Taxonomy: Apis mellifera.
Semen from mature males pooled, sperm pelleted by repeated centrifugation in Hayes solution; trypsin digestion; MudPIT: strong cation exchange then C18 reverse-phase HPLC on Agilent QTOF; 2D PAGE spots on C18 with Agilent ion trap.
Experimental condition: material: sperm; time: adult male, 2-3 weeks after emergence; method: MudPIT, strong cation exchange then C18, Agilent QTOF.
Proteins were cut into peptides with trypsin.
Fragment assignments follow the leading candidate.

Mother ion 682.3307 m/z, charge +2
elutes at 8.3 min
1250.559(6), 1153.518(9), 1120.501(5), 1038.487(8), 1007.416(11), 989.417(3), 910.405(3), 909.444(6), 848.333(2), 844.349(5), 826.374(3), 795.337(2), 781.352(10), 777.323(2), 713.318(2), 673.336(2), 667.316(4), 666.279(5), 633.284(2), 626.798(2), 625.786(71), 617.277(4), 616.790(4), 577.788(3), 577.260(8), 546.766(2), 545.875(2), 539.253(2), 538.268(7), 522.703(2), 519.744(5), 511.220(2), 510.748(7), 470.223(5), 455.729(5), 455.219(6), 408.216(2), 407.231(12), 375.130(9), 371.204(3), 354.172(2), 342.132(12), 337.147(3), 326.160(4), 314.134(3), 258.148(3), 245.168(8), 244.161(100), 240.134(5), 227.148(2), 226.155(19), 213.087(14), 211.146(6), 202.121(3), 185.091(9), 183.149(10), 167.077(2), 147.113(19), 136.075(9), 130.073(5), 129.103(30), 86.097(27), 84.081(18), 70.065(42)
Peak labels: imm. P 70.065 | imm. K-NH3 84.081 | imm. L/I 86.097 | y1-H2O+ 129.103 | imm. Y 136.075 | y1+ 147.113 | a2+ 183.149 | internal-PD-CO 185.091 | b2+ 211.146 | internal-PD 213.087 | y2-H2O+ 226.155 | y2-NH3+ 227.148 | internal-EK-H2O 240.134 | y2+ 244.161 | y2+ isotope 245.168 | internal-EK 258.148 | b3+ 326.160 | internal-PDE 342.132 | internal-NEM 375.130 | y3+ 407.231 | b4+ 455.219 | b8-H2O++ 470.223 | y8-H2O++ 510.748 | y8-NH3++ 511.220 | y8++ 519.744 | y4+ 538.268 | y9++ 577.260 | y10-H2O++ 616.790 | y10-NH3++ 617.277 | y10++ 625.786 | y5+ 667.316 | precursor-H2O++ 673.336 | y6+ 781.352 | b7+ 826.374 | y7+ 909.444 | y8+ 1038.487 | b9+ 1120.501 | y9+ 1153.518 | y10+ 1250.559
Candidate: IPDEKNEMYPK (0.99)
Elemental formula: C60H94N14O20S | Calculated mass: 1362.6490 Da | Explained intensity: 87% | Backbone bonds with an ion: 10 of 10 | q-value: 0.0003 | Precursor neutral mass: 1362.647 Da